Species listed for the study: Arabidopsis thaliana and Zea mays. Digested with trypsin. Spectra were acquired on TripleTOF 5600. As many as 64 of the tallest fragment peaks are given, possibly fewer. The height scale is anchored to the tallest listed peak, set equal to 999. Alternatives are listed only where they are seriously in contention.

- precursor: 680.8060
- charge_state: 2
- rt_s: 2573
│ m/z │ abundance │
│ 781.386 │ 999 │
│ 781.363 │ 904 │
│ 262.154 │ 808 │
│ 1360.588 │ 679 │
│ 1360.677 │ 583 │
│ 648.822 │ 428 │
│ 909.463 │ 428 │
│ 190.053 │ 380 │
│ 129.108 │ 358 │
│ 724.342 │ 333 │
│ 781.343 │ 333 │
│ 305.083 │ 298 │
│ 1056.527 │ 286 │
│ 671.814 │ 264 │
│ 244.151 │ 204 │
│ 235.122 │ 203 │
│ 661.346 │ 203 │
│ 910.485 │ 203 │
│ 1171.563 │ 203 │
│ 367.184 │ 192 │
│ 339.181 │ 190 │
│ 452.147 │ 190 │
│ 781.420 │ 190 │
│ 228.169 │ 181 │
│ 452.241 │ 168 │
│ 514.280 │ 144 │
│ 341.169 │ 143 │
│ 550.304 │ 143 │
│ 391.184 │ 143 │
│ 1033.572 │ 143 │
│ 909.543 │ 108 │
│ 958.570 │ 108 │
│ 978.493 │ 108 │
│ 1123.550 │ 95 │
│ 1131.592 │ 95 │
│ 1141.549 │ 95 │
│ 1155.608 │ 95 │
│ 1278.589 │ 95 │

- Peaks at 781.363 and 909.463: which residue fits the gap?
  The match is lysine (K): gap 128.100, residue mass 128.095.

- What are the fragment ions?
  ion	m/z
b1+	190.053
y2+	262.154
b2+	305.083
y3+	391.184
b3+	452.147
precursor-H2O++	671.814
y5+	724.342
y6+	781.363
y7+	909.463
y8+	1056.527
y9+	1171.563
precursor+	1360.588

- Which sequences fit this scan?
  * [Acetyl]-M[Oxidation]DFKGFWESR 0.99